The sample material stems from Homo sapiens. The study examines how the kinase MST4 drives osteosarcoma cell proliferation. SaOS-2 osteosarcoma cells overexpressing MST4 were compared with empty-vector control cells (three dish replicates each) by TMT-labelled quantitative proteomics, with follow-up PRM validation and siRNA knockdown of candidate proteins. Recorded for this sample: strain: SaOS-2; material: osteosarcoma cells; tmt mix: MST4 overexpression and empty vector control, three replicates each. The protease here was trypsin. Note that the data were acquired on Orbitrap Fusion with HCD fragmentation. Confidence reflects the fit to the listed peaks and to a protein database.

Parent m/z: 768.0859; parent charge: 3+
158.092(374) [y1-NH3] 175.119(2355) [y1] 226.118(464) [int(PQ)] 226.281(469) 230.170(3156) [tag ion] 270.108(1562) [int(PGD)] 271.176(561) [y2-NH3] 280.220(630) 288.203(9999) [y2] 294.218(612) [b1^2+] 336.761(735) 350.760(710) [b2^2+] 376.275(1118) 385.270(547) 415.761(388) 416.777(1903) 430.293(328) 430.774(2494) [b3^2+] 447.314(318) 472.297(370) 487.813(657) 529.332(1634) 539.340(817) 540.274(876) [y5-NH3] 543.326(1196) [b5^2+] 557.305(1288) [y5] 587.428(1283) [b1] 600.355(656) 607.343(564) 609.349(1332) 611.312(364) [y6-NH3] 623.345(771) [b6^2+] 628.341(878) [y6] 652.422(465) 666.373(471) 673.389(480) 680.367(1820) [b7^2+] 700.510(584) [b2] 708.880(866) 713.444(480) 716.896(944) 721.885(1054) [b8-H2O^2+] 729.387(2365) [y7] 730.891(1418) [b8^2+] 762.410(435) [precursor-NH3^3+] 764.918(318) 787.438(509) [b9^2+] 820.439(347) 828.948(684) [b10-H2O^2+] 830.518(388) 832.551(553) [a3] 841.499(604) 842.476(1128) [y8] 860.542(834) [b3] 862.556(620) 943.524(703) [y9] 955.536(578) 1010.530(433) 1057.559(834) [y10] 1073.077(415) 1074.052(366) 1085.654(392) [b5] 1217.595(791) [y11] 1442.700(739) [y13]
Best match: (tmt)-K(tmt)LC(cam)PQC(cam)NTITAPGDLR
Estimated probability: 0.99
Formula: C92[13C]8H170N26[15N]2O29S2; Calculated monoisotopic mass: 2301.2339 Da; Cleavages seen: 12 of 15; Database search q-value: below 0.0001; Protein: E3 ubiquitin-protein ligase RNF220 (RNF220, Q5VTB9); Organism: Homo sapiens; Precursor neutral mass: 2301.236 Da; Residues whose order the peaks leave open: P4-Q5, P12-D14